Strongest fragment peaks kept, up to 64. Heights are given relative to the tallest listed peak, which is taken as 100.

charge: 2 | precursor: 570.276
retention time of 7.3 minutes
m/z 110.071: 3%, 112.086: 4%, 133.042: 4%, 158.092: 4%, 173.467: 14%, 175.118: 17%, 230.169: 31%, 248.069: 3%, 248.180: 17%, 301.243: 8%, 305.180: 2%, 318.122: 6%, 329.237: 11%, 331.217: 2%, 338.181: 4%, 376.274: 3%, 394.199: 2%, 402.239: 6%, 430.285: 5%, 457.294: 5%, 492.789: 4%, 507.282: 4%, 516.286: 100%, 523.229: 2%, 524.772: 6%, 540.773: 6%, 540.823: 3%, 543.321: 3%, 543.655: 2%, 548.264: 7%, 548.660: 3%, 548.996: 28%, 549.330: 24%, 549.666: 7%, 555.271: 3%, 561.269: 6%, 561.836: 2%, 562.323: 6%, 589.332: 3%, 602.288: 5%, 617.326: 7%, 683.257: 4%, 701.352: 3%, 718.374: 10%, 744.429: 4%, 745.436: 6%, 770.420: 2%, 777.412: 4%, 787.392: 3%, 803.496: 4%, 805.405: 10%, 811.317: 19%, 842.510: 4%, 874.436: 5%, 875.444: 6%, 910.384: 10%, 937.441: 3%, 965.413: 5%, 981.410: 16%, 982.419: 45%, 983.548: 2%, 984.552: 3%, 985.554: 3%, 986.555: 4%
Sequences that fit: {"[TMT6plex]-VQC[Carbamidomethyl]TSC[Carbamidomethyl]R": "99%"}
Molecular formula: C41[13C]4H79N14[15N]O15S2; Matched intensity: 29%; Bond coverage: 6 of 6; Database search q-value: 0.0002; Source protein: Putative UPF0587 protein (CTHT_0005210, G0RY31); Position in protein: 32-38; Protein's organism: Chaetomium thermophilum; Neutral mass: 1138.537 Da; Order not shown by the fragments: none
Annotated peaks: Imm-R-NH3 (112.086); Imm-C(cam) (133.042); y1-NH3 (158.092); y1 (175.118); whole tag (230.169); a1 (301.243); y2-NH3 (318.122); b1 (329.237); b2 (457.294); y4 (523.229); parent-H2O++ (561.269); a3 (589.332); b3 (617.326); y5 (683.257); b4-NH3 (701.352); b4 (718.374); a5 (777.412); b5-H2O (787.392); b5 (805.405); y6 (811.317)

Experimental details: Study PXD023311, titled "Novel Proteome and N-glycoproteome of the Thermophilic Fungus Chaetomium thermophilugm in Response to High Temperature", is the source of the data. The analysed material came from Thermochaetoides thermophila. Enzyme used for proteolysis: trypsin. MS instrument: Q Exactive Plus | fragmentation: HCD.